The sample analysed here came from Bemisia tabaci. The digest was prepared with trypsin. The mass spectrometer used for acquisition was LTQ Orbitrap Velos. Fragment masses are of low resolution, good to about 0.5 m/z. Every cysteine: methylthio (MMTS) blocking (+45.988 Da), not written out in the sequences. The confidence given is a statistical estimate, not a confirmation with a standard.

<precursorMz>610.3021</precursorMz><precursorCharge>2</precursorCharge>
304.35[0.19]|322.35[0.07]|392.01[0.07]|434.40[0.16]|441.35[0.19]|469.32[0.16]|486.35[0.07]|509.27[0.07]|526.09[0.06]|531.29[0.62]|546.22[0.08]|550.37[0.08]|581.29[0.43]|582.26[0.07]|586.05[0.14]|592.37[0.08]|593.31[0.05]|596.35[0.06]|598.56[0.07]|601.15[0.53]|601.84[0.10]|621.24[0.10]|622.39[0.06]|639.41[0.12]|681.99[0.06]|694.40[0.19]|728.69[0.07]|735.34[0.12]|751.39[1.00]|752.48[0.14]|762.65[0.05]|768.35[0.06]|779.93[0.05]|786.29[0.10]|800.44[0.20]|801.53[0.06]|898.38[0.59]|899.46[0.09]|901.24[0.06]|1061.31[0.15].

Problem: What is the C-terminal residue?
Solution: Lysine (K)

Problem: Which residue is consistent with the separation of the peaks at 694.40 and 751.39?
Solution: Taking the difference yields 56.99, in agreement with glycine (G), residue mass 57.02.

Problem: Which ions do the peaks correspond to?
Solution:
751.39: y7
531.29: y9 2+
898.38: y8
601.15: precursor-H2O 2+
581.29: y5
694.40: y6
469.32: b4
434.40: y4
1061.31: y9
752.48: y7 isotope
639.41: b6
786.29: b7
621.24: b6-H2O
899.46: y8 isotope
582.26: y5 isotope
322.35: b3
901.24: b8
526.09: b5
768.35: b7-H2O

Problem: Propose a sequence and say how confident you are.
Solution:
1. ASYFGLFDTAK 99%

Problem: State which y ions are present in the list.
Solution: y4, y5, y6, y7, y8 and y9.

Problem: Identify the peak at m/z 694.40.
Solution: For m/z 694.40, the assignment is y6: the last 6 residues (LFDTAK), charge 1+.

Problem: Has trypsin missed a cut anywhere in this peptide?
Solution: No, none.

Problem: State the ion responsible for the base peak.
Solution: The ion y7 gives the peak at m/z 751.39; it corresponds to the last 7 residues (GLFDTAK), charge 1+.